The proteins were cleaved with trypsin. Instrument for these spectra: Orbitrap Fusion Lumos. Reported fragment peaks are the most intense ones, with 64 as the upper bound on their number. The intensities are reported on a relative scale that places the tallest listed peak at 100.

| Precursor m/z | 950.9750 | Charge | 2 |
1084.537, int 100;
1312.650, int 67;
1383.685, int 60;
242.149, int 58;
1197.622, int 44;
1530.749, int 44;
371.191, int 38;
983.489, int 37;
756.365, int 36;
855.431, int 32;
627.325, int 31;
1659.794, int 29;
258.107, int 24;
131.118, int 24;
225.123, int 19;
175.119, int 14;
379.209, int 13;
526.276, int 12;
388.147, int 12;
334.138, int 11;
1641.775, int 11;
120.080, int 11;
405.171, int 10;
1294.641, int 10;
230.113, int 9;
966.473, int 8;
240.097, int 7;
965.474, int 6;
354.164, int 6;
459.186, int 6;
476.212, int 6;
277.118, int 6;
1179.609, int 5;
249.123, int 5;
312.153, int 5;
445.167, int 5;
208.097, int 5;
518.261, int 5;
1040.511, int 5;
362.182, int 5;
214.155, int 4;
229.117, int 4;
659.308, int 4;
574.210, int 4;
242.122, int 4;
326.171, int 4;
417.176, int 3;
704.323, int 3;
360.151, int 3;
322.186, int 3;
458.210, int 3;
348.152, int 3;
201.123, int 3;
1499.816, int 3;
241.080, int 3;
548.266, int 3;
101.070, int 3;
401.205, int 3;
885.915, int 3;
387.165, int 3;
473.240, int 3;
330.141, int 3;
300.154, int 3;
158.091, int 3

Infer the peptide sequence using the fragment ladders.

The precursor ion (m/z 950.9750, charge 2+) has a neutral mass of 1899.935 Da.

y ladder (C-terminus first), start = water + proton (19.018):
y1 175.119: +156.101 = R
y2 322.186: +147.067 = F
y3 379.209: +57.023 = G
y4 526.276: +147.067 = F
y5 627.325: +101.049 = T
y6 756.365: +129.040 = E
y7 855.431: +99.066 = V
y8 983.489: +128.058 = Q
y9 1084.537: +101.048 = T
y10 1197.622: +113.085 = L/I
y11 1312.650: +115.028 = D
y12 1383.685: +71.035 = A
y13 1530.749: +147.064 = F
y14 1659.794: +129.045 = E
Beyond the last y ion, up to the whole peptide (MH+): 241.15 = tentatively L/I + Q, order unknown

b ions: N-terminus first, starting mass one proton (1.007):
b2 242.149: +241.142 = tentatively L/I + Q, order unknown
b3 371.191: +129.042 = E
b4 518.261: +147.070 = F
b? 704.323: +186.062 = tentatively W, or A + D, or E + G, order unknown

These steps get as far as [gap 241.142]EFADLTQVETFGFR, leaving the gaps open. L = Leu or Ile.

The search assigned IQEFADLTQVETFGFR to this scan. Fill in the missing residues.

IQ accounts for the 241.142 gap (calc. 241.143).
Peptide mass: 1899.937 Da (calculated).

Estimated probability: 0.99
Peak labels:
101.070 imm Q
120.080 imm F
158.091 y1-NH3
175.119 y1
201.123 int. DL-CO
214.155 a2
225.123 b2-NH3
229.117 int. DL
230.113 int. TQ
240.097 int. QE-H2O
242.149 b2
249.123 int. TF
258.107 int. QE
277.118 int. EF
300.154 int. ADL
322.186 y2
330.141 int. EFA-H2O
334.138 int. FAD
348.152 int. EFA
354.164 b3-NH3
362.182 y3-NH3
371.191 b3
379.209 y3
401.205 int. ADLT
476.212 int. QEFA
518.261 b4
526.276 y4
627.325 y5
704.323 b6
756.365 y6
855.431 y7
885.915 y15-NH3++
965.474 y8-H2O
966.473 y8-NH3
983.489 y8
1084.537 y9
1179.609 y10-H2O
1197.622 y10
1294.641 y11-H2O
1312.650 y11
1383.685 y12
1530.749 y13
1641.775 y14-H2O
1659.794 y14